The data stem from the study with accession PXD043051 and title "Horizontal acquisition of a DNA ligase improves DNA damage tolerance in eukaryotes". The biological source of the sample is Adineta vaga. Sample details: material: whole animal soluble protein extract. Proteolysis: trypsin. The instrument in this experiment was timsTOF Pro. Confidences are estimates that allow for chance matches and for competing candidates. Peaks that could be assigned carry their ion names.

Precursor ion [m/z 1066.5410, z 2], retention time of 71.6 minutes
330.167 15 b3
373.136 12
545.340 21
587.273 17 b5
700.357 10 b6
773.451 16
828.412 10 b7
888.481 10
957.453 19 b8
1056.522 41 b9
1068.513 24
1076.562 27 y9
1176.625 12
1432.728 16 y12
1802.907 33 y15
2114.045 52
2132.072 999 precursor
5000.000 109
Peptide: TLDEQIQEVTTDIDEVKR (confidence 0.90)
PTMs: none
Chemical formula: C89H150N24O36
Calculated monoisotopic mass: 2131.0645 Da
Precursor mass error: +1.4 ppm
Share of listed intensity explained: 82%
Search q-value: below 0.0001
Measured neutral mass: 2131.067 Da
Residues whose order the peaks leave open: T1-D3, E4-Q5, T10-R18